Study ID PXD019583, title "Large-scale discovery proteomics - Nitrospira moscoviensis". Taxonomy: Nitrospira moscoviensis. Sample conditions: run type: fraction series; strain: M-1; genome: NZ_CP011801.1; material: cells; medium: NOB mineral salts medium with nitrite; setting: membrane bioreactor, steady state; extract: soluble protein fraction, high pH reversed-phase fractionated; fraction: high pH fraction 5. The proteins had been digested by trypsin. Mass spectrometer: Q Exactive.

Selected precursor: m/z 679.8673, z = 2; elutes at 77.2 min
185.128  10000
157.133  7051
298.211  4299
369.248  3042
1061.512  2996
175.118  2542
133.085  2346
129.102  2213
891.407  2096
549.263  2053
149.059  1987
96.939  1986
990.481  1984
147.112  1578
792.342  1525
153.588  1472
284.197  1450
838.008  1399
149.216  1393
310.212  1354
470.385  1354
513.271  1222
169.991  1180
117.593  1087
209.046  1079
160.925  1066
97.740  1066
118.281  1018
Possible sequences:
1. ALLAVVNEWTDK (firm, 99%)
Mods: none | Theoretical neutral mass: 1357.7242 Da | Share of listed intensity explained: 63% | Cleavages seen: 7 of 11 | Protein: Alternative thymidylate synthase-like protein (NITMOv2_4862, A0A0K2GJU8) | Position in protein: 313-324 | Protein's organism: Nitrospira moscoviensis | Measured neutral mass: 1357.720 Da | Order not fixed by the main ion series: A1-L2, N7-E8, W9-D11
Annotation:
- 129.102: y(1)-H2O
- 147.112: y(1)
- 157.133: a(2)
- 185.128: b(2)
- 284.197: internal LAV
- 298.211: b(3)
- 369.248: b(4)
- 549.263: y(4)
- 792.342: y(6)
- 891.407: y(7)
- 990.481: y(8)
- 1061.512: y(9)